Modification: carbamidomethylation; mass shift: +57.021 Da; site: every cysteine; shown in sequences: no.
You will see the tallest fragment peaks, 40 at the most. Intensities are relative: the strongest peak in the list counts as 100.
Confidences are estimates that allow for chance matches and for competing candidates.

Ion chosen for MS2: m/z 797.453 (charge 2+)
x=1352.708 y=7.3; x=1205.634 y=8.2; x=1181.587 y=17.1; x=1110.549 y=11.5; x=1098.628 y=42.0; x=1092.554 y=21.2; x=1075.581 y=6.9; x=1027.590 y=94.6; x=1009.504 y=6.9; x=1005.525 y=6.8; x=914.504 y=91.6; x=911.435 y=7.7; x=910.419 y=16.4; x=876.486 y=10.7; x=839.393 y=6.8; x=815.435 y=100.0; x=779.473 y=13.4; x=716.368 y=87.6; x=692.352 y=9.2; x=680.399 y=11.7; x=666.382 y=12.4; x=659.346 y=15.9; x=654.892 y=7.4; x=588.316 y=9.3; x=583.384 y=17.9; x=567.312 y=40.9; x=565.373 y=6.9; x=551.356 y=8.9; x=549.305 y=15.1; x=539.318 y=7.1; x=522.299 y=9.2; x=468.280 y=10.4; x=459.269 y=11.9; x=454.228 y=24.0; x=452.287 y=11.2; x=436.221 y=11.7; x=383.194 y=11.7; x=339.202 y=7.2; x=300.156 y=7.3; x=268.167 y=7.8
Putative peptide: LDGPLALVVGAEGAGVR (near certain, 99%)
Modified residues: none
Calculated monoisotopic mass: 1592.8886 Da
Explained intensity: 69%
Backbone bonds with an ion: 10 of 16
Taxon: Myxococcus xanthus
Neutral mass: 1592.891 Da
Residues whose order the peaks leave open: L1-G3, G13-R17
Identified fragments: 815.435: y9, 1027.590: y11, 914.504: y10, 716.368: y8, 1098.628: y12, 567.312: b6, 659.346: y7, 549.305: b6-H2O, 779.473: b8, 459.269: y5, 383.194: b4, 680.399: b7, 588.316: y6, 268.167: int(GPL), 654.892: y14++, 339.202: int(GPLA), 539.318: a6

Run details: The sample comes from Myxococcus xanthus DK 1622. Sample conditions: strain: DK1622 background; material: cells. Protein digestion was performed with trypsin. The peptide ions were fragmented by HCD; the mass spectrometer was Orbitrap Exploris 480.